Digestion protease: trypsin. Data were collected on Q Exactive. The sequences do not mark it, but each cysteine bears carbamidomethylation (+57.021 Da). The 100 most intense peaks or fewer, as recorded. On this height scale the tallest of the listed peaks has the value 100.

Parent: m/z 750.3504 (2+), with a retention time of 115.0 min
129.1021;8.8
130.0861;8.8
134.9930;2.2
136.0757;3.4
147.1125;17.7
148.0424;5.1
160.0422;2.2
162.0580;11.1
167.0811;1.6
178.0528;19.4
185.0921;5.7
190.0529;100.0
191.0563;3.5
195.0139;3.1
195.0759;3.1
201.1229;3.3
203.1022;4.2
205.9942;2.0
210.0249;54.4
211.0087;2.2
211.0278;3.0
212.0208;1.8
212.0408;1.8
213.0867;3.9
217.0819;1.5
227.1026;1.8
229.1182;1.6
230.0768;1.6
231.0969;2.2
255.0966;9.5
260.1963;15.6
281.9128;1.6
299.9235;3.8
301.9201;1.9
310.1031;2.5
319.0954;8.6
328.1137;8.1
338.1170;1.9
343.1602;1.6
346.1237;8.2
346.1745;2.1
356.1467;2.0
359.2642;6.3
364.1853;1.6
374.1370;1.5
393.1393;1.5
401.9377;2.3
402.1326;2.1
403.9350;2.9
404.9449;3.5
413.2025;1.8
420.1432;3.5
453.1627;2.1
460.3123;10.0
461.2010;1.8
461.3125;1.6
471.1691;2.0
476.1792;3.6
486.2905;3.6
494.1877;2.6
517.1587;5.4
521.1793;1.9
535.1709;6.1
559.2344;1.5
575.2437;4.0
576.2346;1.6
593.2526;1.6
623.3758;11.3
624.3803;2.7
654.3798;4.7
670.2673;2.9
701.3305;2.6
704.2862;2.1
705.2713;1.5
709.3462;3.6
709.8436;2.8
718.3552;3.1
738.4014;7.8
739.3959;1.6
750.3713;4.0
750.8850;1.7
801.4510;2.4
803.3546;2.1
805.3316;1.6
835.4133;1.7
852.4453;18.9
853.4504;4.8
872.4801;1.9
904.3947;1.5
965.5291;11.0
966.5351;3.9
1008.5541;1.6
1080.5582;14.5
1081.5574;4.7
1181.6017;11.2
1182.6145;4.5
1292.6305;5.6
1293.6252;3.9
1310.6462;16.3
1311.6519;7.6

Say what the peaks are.
y1+ 147.1125, y2+ 260.1963, y3+ 359.2642, y4+ 460.3123, y5+ 623.3758, y6+ 738.4014, y7+ 852.4453, y8+ 965.5291, y9+ 1080.5582, y10+ 1181.6017, y11+ 1310.6462, b1+ 190.0529, b2+ 319.0954, b3+ 420.1432, b4+ 535.1709, y1-H2O+ 129.1021, y1-NH3+ 130.0861, y7-NH3+ 835.4133, y11-H2O+ 1292.6305, b2-CH4SO+ 255.0966, b3-CH4SO+ 356.1467, b3-H2O+ 402.1326, b4-CH4SO+ 471.1691, b4-H2O+ 517.1587, a1+ 162.0580, precursor-CH4SO++ 718.3552, int TV 201.1229, int ET-CO 203.1022, int ET-H2O 213.0867, int TD 217.0819, int DL 229.1182, int ND 230.0768, int ET 231.0969, int ETD-H2O 328.1137, int DLN 343.1602, int ETD 346.1237, int YTV-H2O 346.1745, int YTV 364.1853, int NDY 393.1393, int NDYT 494.1877, imm. Y 136.0757, b1+ isotope 191.0563, y4+ isotope 461.3125, y5+ isotope 624.3803, y7+ isotope 853.4504, y8+ isotope 966.5351, y9+ isotope 1081.5574, y10+ isotope 1182.6145, y11-H2O+ isotope 1293.6252, y11+ isotope 1311.6519

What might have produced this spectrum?
[Acetyl]-M[Oxidation]ETDLNDYTVIK, near certain, 99%

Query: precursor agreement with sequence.
theoretical_mz=750.3503; error=+0.1 ppm.